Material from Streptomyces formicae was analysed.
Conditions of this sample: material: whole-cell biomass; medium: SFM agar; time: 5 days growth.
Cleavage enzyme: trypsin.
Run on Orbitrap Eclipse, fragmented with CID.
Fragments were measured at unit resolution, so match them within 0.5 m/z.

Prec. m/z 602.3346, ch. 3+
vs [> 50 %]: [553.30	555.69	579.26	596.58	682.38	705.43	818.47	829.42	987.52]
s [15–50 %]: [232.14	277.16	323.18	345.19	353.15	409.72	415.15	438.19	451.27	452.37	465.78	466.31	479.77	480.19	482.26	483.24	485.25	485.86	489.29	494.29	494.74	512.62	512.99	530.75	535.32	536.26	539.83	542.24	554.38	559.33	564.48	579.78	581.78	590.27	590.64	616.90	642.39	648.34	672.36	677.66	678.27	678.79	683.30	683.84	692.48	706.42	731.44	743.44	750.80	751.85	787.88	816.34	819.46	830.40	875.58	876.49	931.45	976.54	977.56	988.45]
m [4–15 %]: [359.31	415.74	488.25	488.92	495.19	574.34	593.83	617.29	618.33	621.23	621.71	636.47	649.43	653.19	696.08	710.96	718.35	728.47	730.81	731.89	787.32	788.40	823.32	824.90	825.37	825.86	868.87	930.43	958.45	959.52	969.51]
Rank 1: (tmtpro)-TELGLGTFEAHLGR (almost certain)
PTMs: a TMTpro tag on the N-terminus
Formula: C74[13C]7H130N20[15N]2O24
Matched intensity: 46%
Bonds covered: 11 of 13
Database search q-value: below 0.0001
Precursor neutral mass: 1803.982 Da
Interpreted peaks: 232.14 is y2, 345.19 is y3, 415.15 is y7^2, 465.78 is y8^2, 482.26 is y4, 488.92 is b7^2, 494.29 is y9^2, 535.32 is b2, 553.30 is y5, 554.38 is y5+i, 579.26 is y11^2, 596.58 is parent-18^3, 648.34 is b3, 649.43 is b3+i, 682.38 is y6, 683.30 is y6+i, 705.43 is b4, 706.42 is b4+i, 787.88 is b12^2, 818.47 is b5, 819.46 is b5+i, 829.42 is y7, 830.40 is y7+i, 875.58 is b6, 876.49 is b6+i, 930.43 is y8, 976.54 is b7, 977.56 is b7+i, 987.52 is y9, 988.45 is y9+i